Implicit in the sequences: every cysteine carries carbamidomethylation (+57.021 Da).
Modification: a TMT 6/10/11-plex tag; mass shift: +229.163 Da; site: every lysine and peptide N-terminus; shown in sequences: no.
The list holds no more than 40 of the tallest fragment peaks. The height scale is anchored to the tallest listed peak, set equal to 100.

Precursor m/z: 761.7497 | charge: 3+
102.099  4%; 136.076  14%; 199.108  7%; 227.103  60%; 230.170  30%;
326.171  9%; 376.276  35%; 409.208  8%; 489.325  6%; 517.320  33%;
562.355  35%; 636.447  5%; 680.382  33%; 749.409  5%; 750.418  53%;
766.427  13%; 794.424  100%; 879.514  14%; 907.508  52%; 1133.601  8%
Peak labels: 136.08 -> immonium Y, 199.11 -> PE-CO internal, 227.10 -> PE internal, 230.17 -> whole tag, 326.17 -> PEV internal, 376.28 -> y1+, 489.33 -> a3+, 517.32 -> b3+, 562.36 -> y2+, 680.38 -> b4+, 750.42 -> y4+, 766.43 -> a5+, 794.42 -> b5+, 879.51 -> a6+, 907.51 -> b6+, 1133.60 -> b8+
Candidate: SSIYNIPEVTSLGMWK - 99%
Chemical formula: C99[13C]8H169N21[15N]2O29S
Theoretical neutral mass: 2282.2386 Da
Error: -5.0 ppm
Intensity explained: 96%
Bond coverage: 8 of 15
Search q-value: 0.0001
Precursor neutral mass: 2282.227 Da
Order taken from the database: S1-I3, P7-E8, V9-L12, G13-M14

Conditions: Sample from Danio rerio. Sample details: material: liver; time: 21 days exposure. Digest: trypsin. Acquisition instrument: Q Exactive.